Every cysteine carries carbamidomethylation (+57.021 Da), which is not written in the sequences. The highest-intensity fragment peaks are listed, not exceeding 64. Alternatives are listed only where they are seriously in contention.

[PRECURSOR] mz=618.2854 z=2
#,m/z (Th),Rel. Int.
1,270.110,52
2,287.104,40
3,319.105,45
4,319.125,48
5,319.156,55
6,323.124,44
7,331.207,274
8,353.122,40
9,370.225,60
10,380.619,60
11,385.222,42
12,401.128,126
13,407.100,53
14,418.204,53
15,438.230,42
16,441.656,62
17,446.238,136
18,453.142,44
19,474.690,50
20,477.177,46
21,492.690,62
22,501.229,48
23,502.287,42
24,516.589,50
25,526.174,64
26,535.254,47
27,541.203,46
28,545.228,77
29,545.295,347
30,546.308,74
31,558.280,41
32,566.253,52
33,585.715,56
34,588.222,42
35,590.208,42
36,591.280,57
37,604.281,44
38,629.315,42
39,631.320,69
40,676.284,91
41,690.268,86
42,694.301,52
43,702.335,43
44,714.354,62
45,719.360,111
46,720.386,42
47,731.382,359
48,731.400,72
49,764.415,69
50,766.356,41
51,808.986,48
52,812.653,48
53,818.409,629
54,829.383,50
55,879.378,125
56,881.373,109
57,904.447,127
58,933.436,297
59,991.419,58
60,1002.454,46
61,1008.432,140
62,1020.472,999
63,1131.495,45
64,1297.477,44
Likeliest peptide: SQSDSWVDGVR
Certainty: 99%
Calculated mass: 1234.5578 Da; Intensity explained: 52%; Bond coverage: 7 of 10; From protein: Down syndrome cell adhesion molecule isoform X1 (LOC106604927, A0A1S3RUM1); Protein positions: 204-214; Residues the ladder does not order: S1-Q2, G9-R11
Fragment annotation: {"y3": 331.207, "b4-NH3": 401.128, "y4": 446.238, "y5": 545.295, "y10-NH3++": 566.253, "y6-NH3": 714.354, "y6": 731.382, "y7": 818.409, "y8": 933.436, "y9-H2O": 1002.454, "y9": 1020.472, "y10-NH3": 1131.495}

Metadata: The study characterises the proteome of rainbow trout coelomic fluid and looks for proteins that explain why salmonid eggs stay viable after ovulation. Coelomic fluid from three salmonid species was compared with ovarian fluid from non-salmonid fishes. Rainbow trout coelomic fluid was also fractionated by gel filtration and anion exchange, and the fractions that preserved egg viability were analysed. Protease for the digest: trypsin. Acquisition instrument: timsTOF Pro.